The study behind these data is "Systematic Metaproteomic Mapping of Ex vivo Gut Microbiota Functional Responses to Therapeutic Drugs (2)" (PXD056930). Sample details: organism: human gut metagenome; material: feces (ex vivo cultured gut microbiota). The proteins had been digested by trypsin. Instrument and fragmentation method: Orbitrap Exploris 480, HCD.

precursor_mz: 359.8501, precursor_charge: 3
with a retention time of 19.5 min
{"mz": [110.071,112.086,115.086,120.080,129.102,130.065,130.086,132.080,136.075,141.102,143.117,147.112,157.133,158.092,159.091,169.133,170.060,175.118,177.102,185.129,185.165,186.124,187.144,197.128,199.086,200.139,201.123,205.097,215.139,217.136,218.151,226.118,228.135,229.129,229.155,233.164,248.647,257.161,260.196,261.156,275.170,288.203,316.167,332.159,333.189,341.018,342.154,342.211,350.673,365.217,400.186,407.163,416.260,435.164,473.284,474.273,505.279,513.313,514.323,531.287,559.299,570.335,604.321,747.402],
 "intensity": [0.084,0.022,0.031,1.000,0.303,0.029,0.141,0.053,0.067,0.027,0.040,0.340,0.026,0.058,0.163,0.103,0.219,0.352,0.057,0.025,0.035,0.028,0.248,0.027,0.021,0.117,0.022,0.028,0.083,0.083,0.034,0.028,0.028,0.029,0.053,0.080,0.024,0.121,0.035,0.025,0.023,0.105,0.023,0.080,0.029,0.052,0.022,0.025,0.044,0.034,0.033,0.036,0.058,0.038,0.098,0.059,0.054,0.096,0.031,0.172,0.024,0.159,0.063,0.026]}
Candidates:
1) FIEEGHFAK (good, 95%)
Formula: C51H72N12O14
Calculated mass: 1076.5291 Da
Mass error: -0.6 ppm
Bond coverage: 5 of 8
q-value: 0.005
Observed mass: 1076.528 Da
Residues the ladder does not order: F1-I2, G5-H6
Assigned peaks: {"H immonium": 110.071, "F immonium": 120.080, "y1-H2O": 129.102, "y1-NH3": 130.086, "y1": 147.112, "y2-H2O": 200.139, "y2-NH3": 201.123, "y2": 218.151, "a2": 233.164, "b2": 261.156, "GHF internal": 342.154, "y3": 365.217, "y7-H2O^2": 400.186, "y5": 559.299}